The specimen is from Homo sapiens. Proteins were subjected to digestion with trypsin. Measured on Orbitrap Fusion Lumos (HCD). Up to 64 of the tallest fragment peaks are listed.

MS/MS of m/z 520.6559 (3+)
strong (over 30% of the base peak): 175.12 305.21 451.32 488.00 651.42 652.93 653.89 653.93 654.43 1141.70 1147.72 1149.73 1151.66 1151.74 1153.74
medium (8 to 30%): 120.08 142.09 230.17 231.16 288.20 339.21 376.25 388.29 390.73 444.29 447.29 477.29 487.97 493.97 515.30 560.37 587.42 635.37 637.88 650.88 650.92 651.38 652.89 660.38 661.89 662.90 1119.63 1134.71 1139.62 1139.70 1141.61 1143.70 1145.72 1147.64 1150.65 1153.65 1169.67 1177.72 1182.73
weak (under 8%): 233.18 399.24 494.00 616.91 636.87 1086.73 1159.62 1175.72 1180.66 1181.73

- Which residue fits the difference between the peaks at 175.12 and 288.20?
  That is a gap of 113.08, so it matches leucine or isoleucine (L/I) (residue mass 113.08).

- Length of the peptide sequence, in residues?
  8 residues in total.

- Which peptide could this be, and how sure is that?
  (+304.21)-AALLK(+304.21)S(+79.97)LR, very strong

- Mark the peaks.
  175.12 y1+, 288.20 y2+, 376.25 b1+, 447.29 b2+, 560.37 b3+, 1086.73 y7-H3PO4+, 488.00 prec-H3PO4+++, 305.21 intact tag

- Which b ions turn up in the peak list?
  b1, b2 and b3.

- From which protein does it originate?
  Mitogen-activated protein kinase 7 (MAPK7, Q13164), residues 481 to 488.

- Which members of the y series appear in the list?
  y1 and y2.

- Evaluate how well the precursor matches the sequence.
  We calculate m/z 520.6558, so the error is +0.1 ppm.